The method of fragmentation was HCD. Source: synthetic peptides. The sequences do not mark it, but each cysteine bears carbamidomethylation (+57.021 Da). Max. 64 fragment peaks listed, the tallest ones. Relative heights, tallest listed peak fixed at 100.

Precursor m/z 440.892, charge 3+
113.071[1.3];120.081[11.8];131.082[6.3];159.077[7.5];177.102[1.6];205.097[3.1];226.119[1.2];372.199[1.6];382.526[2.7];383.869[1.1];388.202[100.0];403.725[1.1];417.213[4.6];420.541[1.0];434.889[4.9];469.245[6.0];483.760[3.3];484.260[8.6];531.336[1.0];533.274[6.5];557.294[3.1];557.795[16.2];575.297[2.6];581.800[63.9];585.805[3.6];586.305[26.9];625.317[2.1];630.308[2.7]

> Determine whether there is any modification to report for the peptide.
The answer is no.

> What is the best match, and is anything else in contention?
ASPQMWAARFR
Confidence: 99%

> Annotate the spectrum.
- 120.081: imm F
- 131.082: a2
- 159.077: b2
- 388.202: y9+++
- 403.725: y6++
- 417.213: y10+++
- 434.889: prec-H2O+++
- 469.245: y7++
- 533.274: y8++
- 581.800: y9++
- 625.317: y10++